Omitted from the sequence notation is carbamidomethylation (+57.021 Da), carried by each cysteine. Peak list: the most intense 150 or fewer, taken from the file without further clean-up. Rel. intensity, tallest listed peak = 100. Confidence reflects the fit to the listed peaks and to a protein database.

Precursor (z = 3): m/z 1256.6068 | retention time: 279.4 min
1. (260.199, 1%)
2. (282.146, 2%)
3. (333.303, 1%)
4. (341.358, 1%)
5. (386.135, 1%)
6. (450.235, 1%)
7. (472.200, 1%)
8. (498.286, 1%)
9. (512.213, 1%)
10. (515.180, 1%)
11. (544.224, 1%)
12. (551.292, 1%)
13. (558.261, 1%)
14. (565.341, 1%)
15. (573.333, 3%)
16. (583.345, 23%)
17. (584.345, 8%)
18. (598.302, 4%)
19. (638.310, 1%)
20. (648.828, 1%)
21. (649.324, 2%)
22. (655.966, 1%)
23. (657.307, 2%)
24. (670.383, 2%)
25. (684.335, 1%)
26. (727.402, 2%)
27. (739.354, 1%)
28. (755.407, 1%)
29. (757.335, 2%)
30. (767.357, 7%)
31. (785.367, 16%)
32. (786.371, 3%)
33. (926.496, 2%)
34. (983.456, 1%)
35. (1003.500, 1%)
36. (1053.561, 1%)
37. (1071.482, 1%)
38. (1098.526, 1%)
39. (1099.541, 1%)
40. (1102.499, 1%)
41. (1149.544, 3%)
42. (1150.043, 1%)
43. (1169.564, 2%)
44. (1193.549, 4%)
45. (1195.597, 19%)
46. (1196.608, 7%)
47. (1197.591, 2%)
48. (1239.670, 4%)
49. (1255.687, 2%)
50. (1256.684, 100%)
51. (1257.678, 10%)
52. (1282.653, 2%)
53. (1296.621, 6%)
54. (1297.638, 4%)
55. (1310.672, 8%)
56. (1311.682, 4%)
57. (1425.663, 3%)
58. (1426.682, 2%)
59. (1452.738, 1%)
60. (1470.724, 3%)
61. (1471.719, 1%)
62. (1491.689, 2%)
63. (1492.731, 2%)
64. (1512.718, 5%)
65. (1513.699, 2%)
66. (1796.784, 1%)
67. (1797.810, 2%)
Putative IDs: {"TDTPPSSVPTSVISTPSTEEIQ[+0.9840]SETPGDAQGSPPELK": "50%", "TDTPPSSVPTSVISTPSTEEIQSETPGDAQGSPPELK at M+1": "40%"}
The extra dalton could be deamidation or an isotope peak.
Source protein: Chromatin assembly factor 1 subunit B (CHAF1B, Q13112)
Position in protein: 507-543
Species: Homo sapiens
Measured neutral mass: 3766.799 Da
Matched peaks for the leading candidate: 583.35 [y5]; 1195.60 [y12]; 785.37 [b8]; 584.35 [y5 isotope]; 1196.61 [y12 isotope]; 767.36 [b8-H2O]; 1296.62 [y13]; 1512.72 [y15]; 598.30 [y12^2+]; 1470.72 [b15]; 786.37 [b8 isotope]; 1425.66 [y14]; 1149.54 [y22^2+]; 657.31 [int. PSTEEI]; 926.50 [y9]; 1282.65 [b13]; 649.32 [y13^2+ isotope]; 1169.56 [b12]; 670.38 [y6]; 727.40 [y7]; 282.15 [int. PPS]; 544.22 [int. PSTEE]; 983.46 [b10]; 1150.04 [y22^2+ isotope]; 648.83 [y13^2+]; 1471.72 [b15 isotope]; 1098.53 [y11]; 1452.74 [b15-H2O]; 565.34 [y5-H2O]; 260.20 [y2]

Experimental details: The biological source of the sample is Homo sapiens. Digestion of the proteins employed trypsin. Peptide fragmentation: HCD.